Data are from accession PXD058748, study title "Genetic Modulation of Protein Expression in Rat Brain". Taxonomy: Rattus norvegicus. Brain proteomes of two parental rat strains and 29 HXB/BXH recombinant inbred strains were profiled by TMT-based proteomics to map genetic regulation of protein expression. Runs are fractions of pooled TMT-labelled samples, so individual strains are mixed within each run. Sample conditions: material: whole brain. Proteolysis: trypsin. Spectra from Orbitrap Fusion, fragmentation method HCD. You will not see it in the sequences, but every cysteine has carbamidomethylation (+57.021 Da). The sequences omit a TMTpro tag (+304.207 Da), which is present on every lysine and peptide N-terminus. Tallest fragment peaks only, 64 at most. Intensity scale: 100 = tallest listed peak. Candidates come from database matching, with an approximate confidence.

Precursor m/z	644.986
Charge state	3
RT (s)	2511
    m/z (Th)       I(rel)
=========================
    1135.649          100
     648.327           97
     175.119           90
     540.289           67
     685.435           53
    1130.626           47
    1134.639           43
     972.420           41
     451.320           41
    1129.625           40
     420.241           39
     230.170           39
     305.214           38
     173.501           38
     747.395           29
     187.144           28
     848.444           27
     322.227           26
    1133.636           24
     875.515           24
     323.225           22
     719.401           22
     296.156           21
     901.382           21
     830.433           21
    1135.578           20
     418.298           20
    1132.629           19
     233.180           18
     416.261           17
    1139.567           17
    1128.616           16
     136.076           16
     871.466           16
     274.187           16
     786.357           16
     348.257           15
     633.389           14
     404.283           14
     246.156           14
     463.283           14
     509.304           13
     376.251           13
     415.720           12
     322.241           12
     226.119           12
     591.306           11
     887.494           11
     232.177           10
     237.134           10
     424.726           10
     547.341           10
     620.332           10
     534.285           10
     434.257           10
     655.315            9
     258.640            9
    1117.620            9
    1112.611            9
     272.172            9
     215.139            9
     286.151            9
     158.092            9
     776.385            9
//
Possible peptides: {"DNGGVTIADMDHVER": "99%"}
Modifications: only the fixed ones | Molecular formula: C73[13C]7H130N22[15N]2O29S | Calculated mass: 1931.9332 Da | Cleavages seen: 12 of 14 | Neutral mass: 1931.936 Da
Identified fragments: y1 175.119; y4 540.289; y5 655.315; y6 786.357; y7 901.382; y8 972.420; b1 420.241; b2 534.285; b3 591.306; b4 648.327; b5 747.395; b6 848.444; y1-NH3 158.092; y2-H2O 286.151; b6-H2O 830.433; a4 620.332; a5 719.401; intact tag 305.214